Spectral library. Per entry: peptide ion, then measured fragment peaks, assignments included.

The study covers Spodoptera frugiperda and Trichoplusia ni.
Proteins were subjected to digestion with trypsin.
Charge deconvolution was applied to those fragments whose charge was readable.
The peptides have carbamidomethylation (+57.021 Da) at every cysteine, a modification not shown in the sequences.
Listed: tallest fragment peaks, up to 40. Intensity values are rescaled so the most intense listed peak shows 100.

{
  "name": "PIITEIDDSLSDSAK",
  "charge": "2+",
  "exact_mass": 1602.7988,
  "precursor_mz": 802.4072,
  "mz": [121.007, 121.274, 129.103, 147.112, 183.150, 211.144, 305.183, 314.175, 324.230, 507.243, 512.938, 822.390, 937.420, 1050.502, 1179.546, 1280.591, 1282.576, 1393.670, 1603.794],
  "intensity": [4, 4, 4, 5, 100, 69, 7, 6, 10, 22, 6, 12, 23, 22, 24, 96, 9, 74, 62],
  "ann": ["", "", "y1-H2O", "y1", "a2", "b2", "y3", "", "b3", "y5", "", "y8", "y9", "y10", "y11", "y12", "", "y13", ""]
}
ID confidence: 99%

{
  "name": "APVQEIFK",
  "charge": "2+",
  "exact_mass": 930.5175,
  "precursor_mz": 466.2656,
  "mz": [120.081, 129.102, 130.087, 141.102, 147.113, 169.098, 169.134, 178.210, 197.129, 228.134, 240.098, 258.109, 268.165, 276.171, 294.182, 325.187, 354.166, 357.177, 371.193, 396.225, 407.266, 422.233, 422.738, 426.235, 433.083, 454.230, 470.262, 518.287, 525.269, 536.308, 539.315, 567.314, 610.354, 638.345, 646.355, 647.342, 664.367, 714.382, 763.436, 860.488],
  "intensity": [8, 10, 6, 23, 14, 20, 34, 2, 12, 6, 2, 9, 2, 3, 24, 10, 3, 17, 11, 2, 11, 1, 1, 2, 2, 19, 5, 2, 3, 16, 2, 9, 2, 2, 8, 20, 50, 3, 70, 100],
  "ann": ["immonium F", "y1-H2O", "y1-NH3", "a2", "y1", "b2", "int(PV-CO)", "", "int(PV)", "int(VQ)", "int(QE-H2O)", "int(QE)", "b3", "y2-H2O", "y2", "int(PVQ)", "", "int(VQE)", "int(QEI)", "b4", "y3", "y7-NH3^2", "y7-NH3^2 M+1", "", "", "int(PVQE)", "int(VQEI)", "", "b5", "y4", "", "int(PVQEI)", "a6", "b6", "y5-H2O", "y5-NH3", "y5", "int(PVQEIF)", "y6", "y7"]
}
ID confidence: 99%

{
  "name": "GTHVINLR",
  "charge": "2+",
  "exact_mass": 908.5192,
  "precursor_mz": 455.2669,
  "mz": [129.102, 131.082, 136.075, 138.066, 158.093, 159.076, 164.118, 175.119, 209.140, 217.072, 228.135, 234.099, 237.135, 239.115, 239.162, 252.110, 260.115, 268.142, 271.178, 278.125, 288.204, 296.135, 327.203, 356.202, 367.211, 383.190, 385.221, 395.206, 402.246, 426.755, 427.277, 428.745, 437.754, 498.305, 515.331, 614.399, 751.458, 820.049, 830.466, 909.527],
  "intensity": [2, 2, 2, 2, 2, 1, 1, 15, 14, 5, 4, 12, 10, 2, 2, 4, 12, 1, 4, 10, 6, 28, 2, 1, 5, 1, 7, 6, 11, 3, 4, 1, 2, 2, 87, 100, 74, 1, 23, 16],
  "ann": ["", "a2", "", "", "y1-NH3", "b2", "", "y1", "int(HV-CO)", "", "int(IN)", "", "int(HV)", "int(TH)", "", "", "", "a3", "y2-NH3", "b3-H2O", "y2", "b3", "int(VIN)", "", "a4", "", "y3-NH3", "b4", "y3", "y7^2", "", "", "", "y4-NH3", "y4", "y5", "y6", "", "", "prec"]
}
ID confidence: 99%